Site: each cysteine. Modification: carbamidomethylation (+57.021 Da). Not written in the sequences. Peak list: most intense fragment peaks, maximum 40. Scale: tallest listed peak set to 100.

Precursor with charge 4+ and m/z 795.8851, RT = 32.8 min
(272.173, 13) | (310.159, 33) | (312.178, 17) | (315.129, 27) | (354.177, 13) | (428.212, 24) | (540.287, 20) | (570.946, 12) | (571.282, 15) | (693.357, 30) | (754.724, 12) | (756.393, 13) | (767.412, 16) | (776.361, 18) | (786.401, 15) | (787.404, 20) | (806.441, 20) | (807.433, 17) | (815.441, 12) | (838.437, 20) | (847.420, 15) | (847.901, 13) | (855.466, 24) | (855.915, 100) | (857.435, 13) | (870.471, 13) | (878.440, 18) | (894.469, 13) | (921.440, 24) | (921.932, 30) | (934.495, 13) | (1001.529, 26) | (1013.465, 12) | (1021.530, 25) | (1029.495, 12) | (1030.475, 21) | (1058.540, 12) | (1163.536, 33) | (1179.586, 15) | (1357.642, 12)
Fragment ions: 312.178 is y2+ | 540.287 is y4+ | 767.412 is y6+ | 838.437 is y7+ | 1357.642 is y11+ | 855.915 is y14++ | 570.946 is y14+++ | 921.440 is y15++ | 1163.536 is y19++ | 315.129 is b3+ | 428.212 is b4+ | 756.393 is b7+ | 855.466 is b8+ | 934.495 is b9-H2O+ | 354.177 is internal PQQ | 571.282 is y14+++ M+1
Hits:
1. ANELLSQVPNSWMPQQFENEANIEVHR - 0.90
Modifications: none | Formula: C138H210N40O45S | Calculated monoisotopic mass: 3179.5094 Da | Precursor error: +0.6 ppm | Explained intensity: 47% | Backbone bonds with an ion: 11 of 26 | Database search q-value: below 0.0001 | Precursor neutral mass: 3179.511 Da | Residues whose order the peaks leave open: A1-E3, L5-Q7, P9-W12, P14-Q16, F17-E20, N22-I23, E24-V25, H26-R27

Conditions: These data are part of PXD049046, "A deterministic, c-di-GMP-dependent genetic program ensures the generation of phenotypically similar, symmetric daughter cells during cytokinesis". Sample species: Myxococcus xanthus. Experimental condition: material: cells; treatment: biotin 100 µM and cephalexin 35 µg/ml; time: 4 h; medium: 1% CTT liquid medium; extract: streptavidin enrichment of biotinylated proteins, on-bead tryptic digest. Proteins were subjected to digestion with trypsin. Measured on Orbitrap Exploris 480 (HCD).